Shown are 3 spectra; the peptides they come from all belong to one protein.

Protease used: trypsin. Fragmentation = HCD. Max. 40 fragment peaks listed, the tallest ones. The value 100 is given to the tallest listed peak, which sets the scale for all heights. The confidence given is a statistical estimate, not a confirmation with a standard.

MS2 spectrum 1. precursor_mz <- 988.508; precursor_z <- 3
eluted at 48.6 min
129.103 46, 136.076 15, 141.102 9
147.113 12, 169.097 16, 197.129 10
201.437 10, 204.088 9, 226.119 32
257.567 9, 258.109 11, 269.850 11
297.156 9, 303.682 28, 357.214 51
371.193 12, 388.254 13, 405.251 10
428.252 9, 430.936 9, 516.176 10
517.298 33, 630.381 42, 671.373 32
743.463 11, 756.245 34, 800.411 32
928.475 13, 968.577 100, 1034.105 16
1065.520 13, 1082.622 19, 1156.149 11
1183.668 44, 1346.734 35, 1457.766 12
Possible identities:
#1 KTQAEIEQEM[+15.9949]ATLQYTNPQLLEQLK	99%
Ions assigned: y_1 +K at 147.11, y_3 +QL at 388.25, y_4 +E at 517.30, y_5 +L at 630.38, y_6 +L at 743.46, y_8 +PQ at 968.58, y_9 +N at 1082.62, y_10 +T at 1183.67, y_11 +Y at 1346.73, b_6 at 671.37, b_7 +E at 800.41, b_8 +Q at 928.48, y_1-H2O at 129.10, y_12-NH3 at 1457.77, PQ internal at 226.12, EQ internal at 258.11, IEQ internal at 371.19, Y immonium at 136.08

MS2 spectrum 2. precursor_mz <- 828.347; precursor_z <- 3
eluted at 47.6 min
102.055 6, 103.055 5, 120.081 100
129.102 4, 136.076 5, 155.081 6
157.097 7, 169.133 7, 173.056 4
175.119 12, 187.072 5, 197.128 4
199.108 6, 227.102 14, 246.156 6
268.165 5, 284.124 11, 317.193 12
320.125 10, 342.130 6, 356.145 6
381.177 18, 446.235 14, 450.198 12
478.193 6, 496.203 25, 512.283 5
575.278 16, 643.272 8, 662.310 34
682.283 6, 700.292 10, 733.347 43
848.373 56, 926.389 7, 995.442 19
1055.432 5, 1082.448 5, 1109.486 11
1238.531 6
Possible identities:
#1 DGFPGPEDFGPEENFDASEEAAR	99%
Ions assigned: y_1 +R at 175.12, y_2 +A at 246.16, y_3 +A at 317.19, y_4 +E at 446.24, y_5 +E at 575.28, y_6 +S at 662.31, y_7 +A at 733.35, y_8 +D at 848.37, y_9 +F at 995.44, y_10 +N at 1109.49, y_11 +E at 1238.53, y_20^2+ at 1082.45, b_2 +DG at 173.06, b_3 +F at 320.13, b_7 at 700.29, b_7-H2O at 682.28, PG internal at 155.08, DA internal at 187.07, PE-CO internal at 199.11, PE internal at 227.10, GPE internal at 284.12, PED internal at 342.13, PEE internal at 356.15, PGPE internal at 381.18, PGPED internal at 496.20, PGPEDF internal at 643.27, E immonium at 102.06, F immonium at 120.08

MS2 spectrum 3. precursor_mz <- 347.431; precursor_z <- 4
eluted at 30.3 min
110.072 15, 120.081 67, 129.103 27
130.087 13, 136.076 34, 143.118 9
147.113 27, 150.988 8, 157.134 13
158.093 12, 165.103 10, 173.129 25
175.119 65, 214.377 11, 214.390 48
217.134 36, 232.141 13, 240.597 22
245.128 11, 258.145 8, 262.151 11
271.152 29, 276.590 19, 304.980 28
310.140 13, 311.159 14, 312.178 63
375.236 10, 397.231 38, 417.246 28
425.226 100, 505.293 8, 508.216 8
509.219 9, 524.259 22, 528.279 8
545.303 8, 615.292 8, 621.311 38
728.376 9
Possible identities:
#1 RGGPGPPFPPDHR	99%
Ions assigned: y_1 +R at 175.12, y_2 +H at 312.18, y_4 +PD at 524.26, y_5 +P at 621.31, y_5^2+ at 311.16, b_3 +RGG at 271.15, b_5 +PG at 425.23, y_1-NH3 at 158.09, a_5 at 397.23, PF-CO internal at 217.13, PF internal at 245.13, PPD internal at 310.14, H immonium at 110.07, F immonium at 120.08

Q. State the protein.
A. pre-mRNA 3' end processing protein WDR33 (WDR33, Q9C0J8, Homo sapiens).

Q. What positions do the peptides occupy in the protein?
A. KTQAEIEQEMATLQYTNPQLLEQLK (536-560), RGGPGPPFPPDHR (1047-1059), DGFPGPEDFGPEENFDASEEAAR (1122-1144).

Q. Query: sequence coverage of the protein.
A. covered=61; length=1336 residues; coverage=5%